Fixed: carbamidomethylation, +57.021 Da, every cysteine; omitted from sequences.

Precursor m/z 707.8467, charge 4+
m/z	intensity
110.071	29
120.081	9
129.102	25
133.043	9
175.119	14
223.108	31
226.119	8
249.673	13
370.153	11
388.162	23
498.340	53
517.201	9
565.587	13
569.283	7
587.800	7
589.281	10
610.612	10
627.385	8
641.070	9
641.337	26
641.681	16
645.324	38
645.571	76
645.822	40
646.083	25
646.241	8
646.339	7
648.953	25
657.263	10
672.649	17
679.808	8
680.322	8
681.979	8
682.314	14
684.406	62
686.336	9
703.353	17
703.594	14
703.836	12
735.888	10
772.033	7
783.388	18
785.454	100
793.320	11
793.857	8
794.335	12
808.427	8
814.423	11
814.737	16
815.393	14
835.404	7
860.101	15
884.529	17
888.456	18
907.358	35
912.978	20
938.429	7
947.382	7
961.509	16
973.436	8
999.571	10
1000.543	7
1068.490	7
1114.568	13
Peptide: SYHEEFNPPKEPMKDDVTGEPLIR
Posterior probability: 0.99
Monoisotopic mass: 2827.3487 Da
Precursor mass error: +3.2 ppm
Cleavages seen: 17 of 23
Observed mass: 2827.358 Da
Ions assigned:
110.071	29	H immonium
120.081	9	F immonium
129.102	25	?
133.043	9	?
175.119	14	y1
223.108	31	a2
226.119	8	?
249.673	13	y4^2
370.153	11	b3-18
388.162	23	b3
498.340	53	y4
517.201	9	b4
565.587	13	?
569.283	7	?
587.800	7	?
589.281	10	?
610.612	10	b15^3
627.385	8	y5
641.070	9	?
641.337	26	y17^3
641.681	16	?
645.324	38	y22^4
645.571	76	y22^4 13C
645.822	40	y22^4 13C2
646.083	25	?
646.241	8	b5
646.339	7	?
648.953	25	b16^3
657.263	10	?
672.649	17	?
679.808	8	b11^2
680.322	8	?
681.979	8	b17^3
682.314	14	b17^3 13C
684.406	62	y6
686.336	9	?
703.353	17	precursor-18^4
703.594	14	precursor-17^4
703.836	12	?
735.888	10	y13^2
772.033	7	?
783.388	18	?
785.454	100	y7
793.320	11	b6
793.857	8	b13^2
794.335	12	?
808.427	8	?
814.423	11	?
814.737	16	?
815.393	14	?
835.404	7	?
860.101	15	y22^3
884.529	17	y8
888.456	18	?
907.358	35	b7
912.978	20	y16^2
938.429	7	?
947.382	7	?
961.509	16	y17^2
973.436	8	?
999.571	10	?
1000.543	7	?
1068.490	7	?
1114.568	13	y10

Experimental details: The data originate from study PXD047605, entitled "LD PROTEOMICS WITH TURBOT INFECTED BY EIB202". The sample comes from Scophthalmus maximus. The sample: material: liver lipid droplets; time: 48 hours post-injection; treatment: PBS injection (control). The proteins had been digested by trypsin. Data were collected with HCD fragmentation on Q Exactive HF.